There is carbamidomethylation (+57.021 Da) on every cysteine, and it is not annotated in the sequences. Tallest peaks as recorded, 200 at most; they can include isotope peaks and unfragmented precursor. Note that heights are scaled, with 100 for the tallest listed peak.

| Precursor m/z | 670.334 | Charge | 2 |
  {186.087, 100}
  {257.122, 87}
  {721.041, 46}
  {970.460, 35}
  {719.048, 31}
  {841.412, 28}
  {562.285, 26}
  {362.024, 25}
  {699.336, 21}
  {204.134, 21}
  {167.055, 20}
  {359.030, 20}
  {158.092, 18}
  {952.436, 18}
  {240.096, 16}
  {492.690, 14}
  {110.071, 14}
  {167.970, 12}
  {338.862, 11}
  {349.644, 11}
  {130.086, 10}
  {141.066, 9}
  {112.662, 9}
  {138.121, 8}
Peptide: NAAIEAAHAGETGK
Reliability: firm
PTMs: none | Calculated mass: 1338.6528 Da | Peptide ends: one end was not made by the enzyme | Order not fixed by the main ion series: N1-A2, A9-T12, G13-K14
Peak annotations: y2 +GK = 204.134; y6 = 562.285; y7 +H = 699.336; y9 +AA = 841.412; y10 +E = 970.460; b2 +NA = 186.087; b3 +A = 257.122; y1-17 = 130.086; y10-18 = 952.436; b3-17 = 240.096; a2 = 158.092; Imm-H = 110.071

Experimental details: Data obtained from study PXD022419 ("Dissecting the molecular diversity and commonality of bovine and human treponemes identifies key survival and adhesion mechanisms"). Conditions of this sample: material: cell pellet. The digesting enzyme was trypsin. The instrument used was Q Exactive.